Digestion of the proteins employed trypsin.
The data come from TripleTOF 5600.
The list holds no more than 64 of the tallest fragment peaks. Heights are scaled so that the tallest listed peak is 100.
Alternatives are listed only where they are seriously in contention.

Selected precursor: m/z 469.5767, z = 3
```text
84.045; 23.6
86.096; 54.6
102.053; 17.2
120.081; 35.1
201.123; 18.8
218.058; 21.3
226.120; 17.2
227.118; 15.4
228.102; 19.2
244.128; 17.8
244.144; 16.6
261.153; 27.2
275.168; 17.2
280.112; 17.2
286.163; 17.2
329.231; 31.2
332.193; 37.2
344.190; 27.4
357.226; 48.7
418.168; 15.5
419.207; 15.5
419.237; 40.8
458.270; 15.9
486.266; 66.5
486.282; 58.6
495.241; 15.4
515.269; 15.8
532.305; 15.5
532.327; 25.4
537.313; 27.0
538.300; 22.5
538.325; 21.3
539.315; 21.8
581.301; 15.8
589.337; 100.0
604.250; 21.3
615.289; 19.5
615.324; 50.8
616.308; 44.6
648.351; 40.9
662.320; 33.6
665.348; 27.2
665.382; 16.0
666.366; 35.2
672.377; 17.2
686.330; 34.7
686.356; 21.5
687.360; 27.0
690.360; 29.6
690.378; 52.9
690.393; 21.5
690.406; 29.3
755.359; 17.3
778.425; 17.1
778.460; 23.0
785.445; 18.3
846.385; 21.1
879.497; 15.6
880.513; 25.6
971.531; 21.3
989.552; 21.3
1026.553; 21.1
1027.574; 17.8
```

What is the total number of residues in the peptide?
It has 14 residues.

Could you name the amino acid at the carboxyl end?
Lysine (K)

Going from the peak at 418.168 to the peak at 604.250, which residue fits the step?
Peak-to-peak difference 186.082; matches tryptophan (W), residue mass 186.079.

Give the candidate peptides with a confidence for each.
#1 GC(cam)TVWLTGLSGAGK	firm

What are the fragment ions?
86.10: immonium L/I
218.06: b2
275.17: y3
286.16: y7-H2O++
332.19: y4
418.17: b4
486.27: y10-H2O++
515.27: y6-NH3
532.31: y6
589.34: y7
604.25: b5
672.38: y8-H2O
690.38: y8
785.45: y9-H2O
971.53: y10-H2O
989.55: y10

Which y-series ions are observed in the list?
y3, y4, y6, y7, y8 and y10.

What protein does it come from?
Bifunctional 3'-phosphoadenosine 5'-phosphosulfate synthase 1 (PAPSS1, O43252), residues 52 to 65; it is shared, with other genes numbering 1.

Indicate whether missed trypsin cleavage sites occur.
None present.

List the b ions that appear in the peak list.
b2, b4 and b5.